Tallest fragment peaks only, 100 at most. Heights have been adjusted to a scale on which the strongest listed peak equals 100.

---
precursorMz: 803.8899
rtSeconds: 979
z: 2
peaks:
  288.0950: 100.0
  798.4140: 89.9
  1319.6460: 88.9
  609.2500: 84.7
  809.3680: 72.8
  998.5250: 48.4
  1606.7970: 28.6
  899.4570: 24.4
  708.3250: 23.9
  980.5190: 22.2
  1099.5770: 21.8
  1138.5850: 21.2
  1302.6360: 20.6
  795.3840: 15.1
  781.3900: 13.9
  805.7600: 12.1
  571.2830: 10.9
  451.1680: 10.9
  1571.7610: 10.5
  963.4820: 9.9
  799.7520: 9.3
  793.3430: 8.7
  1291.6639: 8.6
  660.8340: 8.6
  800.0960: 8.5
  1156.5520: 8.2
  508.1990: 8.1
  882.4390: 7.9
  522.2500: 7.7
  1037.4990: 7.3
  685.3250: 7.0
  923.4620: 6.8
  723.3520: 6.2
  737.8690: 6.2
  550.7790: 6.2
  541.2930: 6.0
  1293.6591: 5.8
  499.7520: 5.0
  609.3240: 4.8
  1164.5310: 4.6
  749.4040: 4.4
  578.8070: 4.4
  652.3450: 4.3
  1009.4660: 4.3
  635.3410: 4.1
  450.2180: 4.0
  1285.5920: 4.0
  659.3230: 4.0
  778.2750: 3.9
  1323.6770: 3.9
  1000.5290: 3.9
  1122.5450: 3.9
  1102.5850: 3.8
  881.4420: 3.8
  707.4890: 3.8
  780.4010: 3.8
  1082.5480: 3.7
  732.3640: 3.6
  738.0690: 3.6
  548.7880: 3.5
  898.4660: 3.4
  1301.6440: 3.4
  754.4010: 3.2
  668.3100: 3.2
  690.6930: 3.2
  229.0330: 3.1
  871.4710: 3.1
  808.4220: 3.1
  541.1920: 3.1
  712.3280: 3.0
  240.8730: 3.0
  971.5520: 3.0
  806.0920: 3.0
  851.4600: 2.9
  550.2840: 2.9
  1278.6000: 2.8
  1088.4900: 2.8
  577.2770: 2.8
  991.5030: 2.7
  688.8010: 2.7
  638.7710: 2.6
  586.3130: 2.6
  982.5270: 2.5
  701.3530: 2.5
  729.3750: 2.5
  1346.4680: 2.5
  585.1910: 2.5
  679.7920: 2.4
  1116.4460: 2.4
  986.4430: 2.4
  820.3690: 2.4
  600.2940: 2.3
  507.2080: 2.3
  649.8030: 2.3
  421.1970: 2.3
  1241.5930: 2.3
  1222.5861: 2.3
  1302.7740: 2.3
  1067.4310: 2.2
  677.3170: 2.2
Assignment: TQVNQNITVTGYPGD
Assignment confidence: firm
Formula: C68H107N19O26 | Precursor mass error: +1.1 ppm | Bonds covered: 9 of 14 | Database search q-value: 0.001 | Protein's organism: Staphylococcus aureus | Peptide ends: one end was not made by the enzyme | Residues whose order the peaks leave open: T1-V3, G11-Y12, P13-D15
Fragment annotation:
508.1990  y5
609.2500  y6
708.3250  y7
809.3680  y8
1164.5310  y11
1278.6000  y12
571.2830  b5
685.3250  b6
798.4140  b7
899.4570  b8
998.5250  b9
1099.5770  b10
1319.6460  b12
668.3100  b6-17
780.4010  b7-18
781.3900  b7-17
881.4420  b8-18
882.4390  b8-17
980.5190  b9-18
1082.5480  b10-17
1138.5850  b11-18
1301.6440  b12-18
1302.6360  b12-17
1291.6639  a12
795.3840  prec-17^2

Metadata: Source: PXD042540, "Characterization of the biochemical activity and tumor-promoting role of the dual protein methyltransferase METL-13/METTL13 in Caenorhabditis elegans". The sample was obtained from Caenorhabditis elegans. The peptides come from proteins digested with Glu-C.